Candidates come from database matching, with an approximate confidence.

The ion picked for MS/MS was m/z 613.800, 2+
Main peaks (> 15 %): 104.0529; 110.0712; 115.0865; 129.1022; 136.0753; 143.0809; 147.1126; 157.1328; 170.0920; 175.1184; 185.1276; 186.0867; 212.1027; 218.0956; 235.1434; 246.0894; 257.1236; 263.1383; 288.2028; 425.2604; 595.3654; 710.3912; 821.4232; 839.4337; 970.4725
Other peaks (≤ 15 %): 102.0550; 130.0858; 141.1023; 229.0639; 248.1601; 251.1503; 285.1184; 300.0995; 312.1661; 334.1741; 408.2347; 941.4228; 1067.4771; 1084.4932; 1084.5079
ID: AANMEDGIHIR (confidence 99%)
Modifications: none; Chemical formula: C50H83N17O17S; Calculated mass: 1225.5874 Da; Bond coverage: 8 of 10; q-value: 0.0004
Explained peaks: 102.0550 is Imm-E | 104.0529 is Imm-M | 110.0712 is Imm-H | 115.0865 is a2 | 143.0809 is b2 | 175.1184 is y1 | 186.0867 is int AN | 218.0956 is int NM-28 | 246.0894 is int NM | 251.1503 is int IH | 257.1236 is b3 | 288.2028 is y2 | 408.2347 is y3-17 | 425.2604 is y3 | 595.3654 is y5 | 710.3912 is y6 | 821.4232 is y7-18 | 839.4337 is y7 | 970.4725 is y8 | 1084.5079 is y9

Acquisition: Digestion was done with trypsin. What were the spectra measured on? Q Exactive. Processing: isotope clusters collapsed and converted to charge 1; other peaks left as measured.